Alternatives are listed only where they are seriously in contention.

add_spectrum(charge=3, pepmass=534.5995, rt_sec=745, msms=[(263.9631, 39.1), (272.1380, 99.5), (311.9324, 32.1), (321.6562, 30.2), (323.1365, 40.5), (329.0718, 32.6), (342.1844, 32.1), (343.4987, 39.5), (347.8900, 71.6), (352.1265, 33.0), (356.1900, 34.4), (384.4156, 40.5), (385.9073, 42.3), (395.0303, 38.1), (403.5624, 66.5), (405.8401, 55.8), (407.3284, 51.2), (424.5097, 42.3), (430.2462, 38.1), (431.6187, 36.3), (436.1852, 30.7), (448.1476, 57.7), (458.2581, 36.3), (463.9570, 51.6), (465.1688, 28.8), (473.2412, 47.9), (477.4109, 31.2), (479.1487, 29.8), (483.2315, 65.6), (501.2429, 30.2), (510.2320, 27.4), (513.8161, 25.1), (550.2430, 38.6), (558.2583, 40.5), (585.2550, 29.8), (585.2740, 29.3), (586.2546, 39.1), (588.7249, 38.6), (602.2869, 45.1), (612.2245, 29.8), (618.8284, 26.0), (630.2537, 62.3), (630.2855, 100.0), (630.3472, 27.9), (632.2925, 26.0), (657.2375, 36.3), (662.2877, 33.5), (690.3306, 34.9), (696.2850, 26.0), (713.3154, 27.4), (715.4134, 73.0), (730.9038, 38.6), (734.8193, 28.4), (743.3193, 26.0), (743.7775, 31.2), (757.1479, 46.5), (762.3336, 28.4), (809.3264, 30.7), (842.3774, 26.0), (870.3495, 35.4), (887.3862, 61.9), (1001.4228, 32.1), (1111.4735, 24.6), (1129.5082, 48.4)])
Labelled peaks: 272.1380 b(2); 483.2315 b(4)-H2O; 501.2429 b(4); 602.2869 a(5); 630.2855 b(5); 715.4134 y(6); 870.3495 b(7)-NH3; 887.3862 b(7); 1001.4228 b(8); 1111.4735 b(9)-H2O; 1129.5082 b(9)
Best hit: RDQTEEQNQINVK
Match confidence: 99%
Also possible: -
Calculated monoisotopic mass: 1600.7805 Da; Precursor error: -2.4 ppm; Cleavages seen: 6 of 12; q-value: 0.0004; Measured neutral mass: 1600.777 Da; Stretches of unproven order: R1-D2, Q3-T4, E6-Q7, I10-K13

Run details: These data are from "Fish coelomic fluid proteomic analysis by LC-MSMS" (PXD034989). The digesting enzyme was trypsin. Data acquired on timsTOF Pro.